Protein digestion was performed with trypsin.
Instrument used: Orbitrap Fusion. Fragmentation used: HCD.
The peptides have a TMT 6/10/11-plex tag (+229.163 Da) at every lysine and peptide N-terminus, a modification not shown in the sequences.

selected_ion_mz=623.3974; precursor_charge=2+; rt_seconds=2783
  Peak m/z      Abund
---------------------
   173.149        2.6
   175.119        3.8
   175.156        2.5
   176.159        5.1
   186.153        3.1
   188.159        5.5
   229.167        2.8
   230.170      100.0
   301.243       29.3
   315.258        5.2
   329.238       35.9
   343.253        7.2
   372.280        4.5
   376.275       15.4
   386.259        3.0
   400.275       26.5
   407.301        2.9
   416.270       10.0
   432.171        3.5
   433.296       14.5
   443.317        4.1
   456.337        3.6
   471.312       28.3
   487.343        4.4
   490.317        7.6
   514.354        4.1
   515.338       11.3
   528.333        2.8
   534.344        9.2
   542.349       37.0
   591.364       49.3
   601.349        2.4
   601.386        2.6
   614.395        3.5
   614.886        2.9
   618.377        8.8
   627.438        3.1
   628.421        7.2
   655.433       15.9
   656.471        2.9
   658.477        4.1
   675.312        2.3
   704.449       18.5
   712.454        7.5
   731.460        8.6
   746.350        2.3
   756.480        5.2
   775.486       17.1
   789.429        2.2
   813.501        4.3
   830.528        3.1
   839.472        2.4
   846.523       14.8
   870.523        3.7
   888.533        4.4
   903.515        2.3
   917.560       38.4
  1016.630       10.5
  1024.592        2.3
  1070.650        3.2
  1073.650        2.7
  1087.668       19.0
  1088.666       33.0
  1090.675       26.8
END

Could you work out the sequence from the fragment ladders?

The precursor has m/z 623.3974 and charge 2+, which gives a neutral mass of 1244.780 Da.

y series, C-terminal end first, starting from the mass of water plus a proton (19.018):
y1 376.275: +357.257 = K(+229.16)
y2 433.296: +57.021 = G
y 731.460: +298.164 = an open gap
y 830.528: +99.068 = V
y 917.560: +87.032 = S
Delta (MH+ - last y): 328.23 = V with the terminal +229.16

b series, reading in from the N-terminus, initial value a proton (1.007):
b1 329.238: +328.231 = V with the terminal +229.16
b2 416.270: +87.032 = S
b3 515.338: +99.068 = V
b 813.501: +298.163 = an open gap
b 870.523: +57.022 = G
Spacing between the final b ion and MH+ minus water: 357.25 = K(+229.16)

Result: VSV<298.163>GK, incomplete where a mass is shown.

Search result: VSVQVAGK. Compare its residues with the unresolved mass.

QVA accounts for the 298.163 gap (calc. 298.164).
The peptide's calculated mass is 1244.786 Da.

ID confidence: 90%
Peak assignments: 230.170 tag ion; 917.560 y7; 329.238 b1; 301.243 a1; 376.275 y1; 433.296 y2; 515.338 b3; 416.270 b2; 731.460 y5; 487.343 a3; 813.501 b6; 870.523 b7; 614.395 precursor-H2O++; 830.528 y6; 614.886 precursor-NH3++